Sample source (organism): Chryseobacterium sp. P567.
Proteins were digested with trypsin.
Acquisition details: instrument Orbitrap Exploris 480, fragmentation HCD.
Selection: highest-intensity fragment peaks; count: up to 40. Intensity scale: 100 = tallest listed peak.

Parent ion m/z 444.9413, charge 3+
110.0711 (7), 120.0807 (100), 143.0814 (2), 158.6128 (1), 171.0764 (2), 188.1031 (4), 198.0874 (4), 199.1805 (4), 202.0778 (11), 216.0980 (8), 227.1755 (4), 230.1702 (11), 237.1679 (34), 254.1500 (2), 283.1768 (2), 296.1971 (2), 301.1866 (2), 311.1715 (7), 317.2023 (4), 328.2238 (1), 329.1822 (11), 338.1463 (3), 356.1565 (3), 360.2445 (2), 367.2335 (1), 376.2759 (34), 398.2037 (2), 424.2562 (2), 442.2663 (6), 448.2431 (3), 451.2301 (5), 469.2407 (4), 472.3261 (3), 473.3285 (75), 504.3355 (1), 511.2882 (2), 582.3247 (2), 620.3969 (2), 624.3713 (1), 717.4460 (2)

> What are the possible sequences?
{"NTILLSAFPK(+229.16)": "almost certain"}

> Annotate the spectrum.
imm F: 120.0807
a2: 188.1031
b2-H2O: 198.0874
IL-CO internal: 199.1805
b2: 216.0980
IL internal: 227.1755
whole tag: 230.1702
y2++: 237.1679
a3: 301.1866
b3-H2O: 311.1715
TIL internal: 328.2238
b3: 329.1822
y1: 376.2759
b4-H2O: 424.2562
b4: 442.2663
y2: 473.3285
y3: 620.3969
b6-H2O: 624.3713

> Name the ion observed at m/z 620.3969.
At m/z 620.3969: y3, corresponding to the last 3 residues (FPK), charge 1+.